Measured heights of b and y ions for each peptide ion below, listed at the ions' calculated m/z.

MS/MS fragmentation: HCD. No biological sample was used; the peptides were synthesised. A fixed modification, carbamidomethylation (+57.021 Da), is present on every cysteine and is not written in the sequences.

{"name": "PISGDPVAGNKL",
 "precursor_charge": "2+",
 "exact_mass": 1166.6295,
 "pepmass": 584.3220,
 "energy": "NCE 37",
 "mz": [132.10, 211.14, 260.20, 298.18, 349.71, 355.20, 374.24, 431.26, 470.22, 502.30, 601.37, 666.35, 698.42, 737.38, 794.40, 813.45, 870.47, 908.45, 957.50, 1070.58],
 "intensity": [2.0, 67.0, 25.0, 20.0, 3.0, 7.0, 12.0, 32.0, 57.0, 55.0, 5.0, 8.0, 100.0, 4.0, 3.0, 4.0, 9.0, 2.0, 58.0, 14.0],
 "ann": ["y1", "b2", "y2", "b3", "y7^2", "b4", "y3", "y4", "b5", "y5", "y6", "b7", "y7", "b8", "b9", "y8", "y9", "b10", "y10", "y11"]}

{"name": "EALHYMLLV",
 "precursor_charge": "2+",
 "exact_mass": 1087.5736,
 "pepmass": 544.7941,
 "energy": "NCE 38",
 "mz": [118.09, 231.17, 451.23, 614.29, 745.33, 858.42],
 "intensity": [59.0, 39.0, 56.0, 92.0, 100.0, 24.0],
 "ann": ["y1", "y2", "b4", "b5", "b6", "b7"]}

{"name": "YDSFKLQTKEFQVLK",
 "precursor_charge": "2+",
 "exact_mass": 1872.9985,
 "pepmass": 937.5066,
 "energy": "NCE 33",
 "mz": [147.11, 260.20, 279.10, 359.27, 366.13, 487.32, 634.39, 641.29, 681.41, 694.35, 754.38, 754.95, 758.38, 763.43, 798.46, 807.91, 855.97, 864.45, 882.44, 891.53, 983.48, 992.58, 1120.64, 1233.72, 1361.82, 1387.69, 1515.75],
 "intensity": [63.0, 88.0, 88.0, 30.0, 100.0, 21.0, 29.0, 20.0, 35.0, 14.0, 70.0, 14.0, 14.0, 25.0, 37.0, 21.0, 16.0, 20.0, 41.0, 36.0, 15.0, 54.0, 61.0, 86.0, 15.0, 15.0, 15.0],
 "ann": ["y1", "y2", "b2", "y3", "b3", "y4", "y5", "b5", "y11^2", "b11^2", "b6", "y12^2", "b12^2", "y6", "y13^2", "b13^2", "y14^2", "b14^2", "b7", "y7", "b8", "y8", "y9", "y10", "y11", "b11", "b12"]}

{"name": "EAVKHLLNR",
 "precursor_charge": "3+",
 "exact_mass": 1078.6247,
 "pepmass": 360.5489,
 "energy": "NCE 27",
 "mz": [175.12, 201.09, 201.63, 258.17, 289.16, 326.70, 390.75, 402.25, 440.28, 453.26, 475.80, 515.33, 652.39, 780.48],
 "intensity": [15.0, 3.0, 1.0, 8.0, 42.0, 55.0, 29.0, 100.0, 16.0, 2.0, 9.0, 47.0, 21.0, 2.0],
 "ann": ["y1", "b2", "y3^2", "y4^2", "y2", "y5^2", "y6^2", "y3", "y7^2", "b8^2", "y8^2", "y4", "y5", "y6"]}

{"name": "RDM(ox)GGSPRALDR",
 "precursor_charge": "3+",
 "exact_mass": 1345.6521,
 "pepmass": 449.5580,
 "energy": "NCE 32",
 "mz": [175.12, 210.09, 238.60, 267.11, 272.14, 290.15, 310.63, 364.21, 403.23, 407.73, 436.24, 437.20, 464.75, 472.72, 474.27, 476.19, 529.26, 533.21, 538.27, 586.78, 595.78, 620.25],
 "intensity": [100.0, 2.3, 3.5, 3.5, 17.4, 7.0, 1.2, 16.3, 10.5, 2.3, 8.1, 5.8, 31.4, 3.5, 33.7, 3.5, 7.0, 8.1, 10.5, 47.7, 20.9, 14.0],
 "ann": ["y1", "b3^2", "b4^2", "b5^2", "b2", "y2", "b6^2", "y6^2", "y3", "y7^2", "y8^2", "b8^2", "y9^2", "b9^2", "y4", "b4", "b10^2", "b5", "y10^2", "b11^2", "y11^2", "b6"]}